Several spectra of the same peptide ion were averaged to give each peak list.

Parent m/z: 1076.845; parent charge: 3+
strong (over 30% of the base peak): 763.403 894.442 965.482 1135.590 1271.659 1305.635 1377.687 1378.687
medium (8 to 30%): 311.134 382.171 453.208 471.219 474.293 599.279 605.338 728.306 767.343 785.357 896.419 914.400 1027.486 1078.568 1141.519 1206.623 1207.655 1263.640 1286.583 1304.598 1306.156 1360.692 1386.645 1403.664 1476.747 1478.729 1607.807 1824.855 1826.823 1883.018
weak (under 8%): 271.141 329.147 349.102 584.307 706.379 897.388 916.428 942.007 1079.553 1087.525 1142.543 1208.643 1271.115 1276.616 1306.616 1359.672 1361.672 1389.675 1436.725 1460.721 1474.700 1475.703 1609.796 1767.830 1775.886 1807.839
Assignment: W[Oxidation]ELNYVALDGNIGC[Carbamidomethyl]MVNGAGLAMGTMDIVK
How sure: high
Alternatives: WELNYVALDGNIGC[Carbamidomethyl]M[Oxidation]VNGAGLAMGTMDIVK [very low]
Same sequence; the site is what is uncertain.
Modified residues: oxidation on W1 and carbamidomethylation on C14
Calculated monoisotopic mass: 3227.5123 Da
Cleavages seen: 15 of 29
Stretches of unproven order: W1-I12, D27-K30
Fragment ions under the best match:
y4	474.293
y5 +M	605.338
y6 +T	706.379
y7 +G	763.403
y8 +M	894.442
y9 +A	965.482
y10 +L	1078.568
y11 +G	1135.590
y12 +A	1206.623
y13 +G	1263.640
y14 +N	1377.687
y15 +V	1476.747
y16 +M	1607.807
y17 +C[Carbamidomethyl]	1767.830
y18 +G	1824.855
y14-H2O	1359.672
y18-NH3	1807.839
b12-H2O	1386.645
int. VNG	271.141
int. GC[Carbamidomethyl]M	349.102
y14 M+1	1378.687

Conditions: Source species: Escherichia coli. Fragmentation technique: HCD.